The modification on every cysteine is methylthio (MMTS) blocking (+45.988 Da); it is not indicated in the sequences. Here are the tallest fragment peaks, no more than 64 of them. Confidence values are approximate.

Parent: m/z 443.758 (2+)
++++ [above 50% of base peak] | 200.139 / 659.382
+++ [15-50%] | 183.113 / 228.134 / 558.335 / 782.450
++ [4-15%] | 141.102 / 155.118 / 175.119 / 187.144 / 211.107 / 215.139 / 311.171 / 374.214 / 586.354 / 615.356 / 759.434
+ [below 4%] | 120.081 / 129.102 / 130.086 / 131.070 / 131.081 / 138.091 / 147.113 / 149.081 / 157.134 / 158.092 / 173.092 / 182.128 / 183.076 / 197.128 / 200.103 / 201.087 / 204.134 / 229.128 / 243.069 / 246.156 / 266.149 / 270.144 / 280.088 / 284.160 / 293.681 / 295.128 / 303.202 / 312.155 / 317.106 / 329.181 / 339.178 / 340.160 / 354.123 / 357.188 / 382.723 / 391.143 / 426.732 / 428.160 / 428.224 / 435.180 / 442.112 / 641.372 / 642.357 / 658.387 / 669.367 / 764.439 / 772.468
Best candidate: NLTLAQAR
Match probability: 0.99
Monoisotopic mass: 885.5032 Da; Bonds covered: 6 of 7; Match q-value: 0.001; Precursor neutral mass: 885.501 Da; Order taken from the database: L4-A5
Peak assignments: 175.119 [y1] | 246.156 [y2] | 374.214 [y3] | 558.335 [y5] | 659.382 [y6] | 772.468 [y7] | 228.134 [b2] | 329.181 [b3] | 158.092 [y1-17] | 229.128 [y2-17] | 357.188 [y3-17] | 428.224 [y4-17] | 642.357 [y6-17] | 211.107 [b2-17] | 311.171 [b3-18] | 312.155 [b3-17] | 200.139 [a2] | 187.144 [int(LT-28)] | 197.128 [int(LT-18)] | 200.103 [int(AQ)] | 215.139 [int(LT)]

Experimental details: Species: Marchantia polymorpha. Protease: trypsin. These are HCD spectra acquired on Orbitrap Exploris 480.